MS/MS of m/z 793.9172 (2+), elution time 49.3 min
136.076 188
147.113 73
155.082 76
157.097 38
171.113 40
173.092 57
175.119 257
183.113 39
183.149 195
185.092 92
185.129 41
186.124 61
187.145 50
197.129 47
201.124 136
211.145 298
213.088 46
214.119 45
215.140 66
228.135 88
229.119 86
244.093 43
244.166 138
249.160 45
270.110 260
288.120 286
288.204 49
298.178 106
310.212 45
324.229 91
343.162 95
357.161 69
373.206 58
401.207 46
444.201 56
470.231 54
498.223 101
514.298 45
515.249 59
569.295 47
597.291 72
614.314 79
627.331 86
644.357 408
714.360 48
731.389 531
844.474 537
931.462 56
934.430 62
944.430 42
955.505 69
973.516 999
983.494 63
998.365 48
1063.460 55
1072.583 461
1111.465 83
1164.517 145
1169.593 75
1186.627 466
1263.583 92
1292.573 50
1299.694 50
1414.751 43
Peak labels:
ion	m/z
y1 +K	147.113
y2 +P	244.166
y8	934.430
y10 +TE	1164.517
y11 +V	1263.583
b2 +LP	211.145
b3 +L	324.229
y3-NH3	298.178
a2	183.149
Best hit: LPLVTEFNDENAPK - strong
Calculated monoisotopic mass: 1585.7988 Da; Backbone bonds with an ion: 6 of 13; Observed mass: 1585.820 Da; Peptide ends: one end was not made by the enzyme; Order not shown by the fragments: L1-P2, T5-E6, F7-A12

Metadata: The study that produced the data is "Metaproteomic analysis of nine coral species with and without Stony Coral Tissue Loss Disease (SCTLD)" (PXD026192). Sample conditions: organism: Pseudodiploria strigosa; material: coral nubbin (tissue with skeleton). The proteins underwent trypsin digestion. Note that the instrument was Orbitrap Fusion Lumos.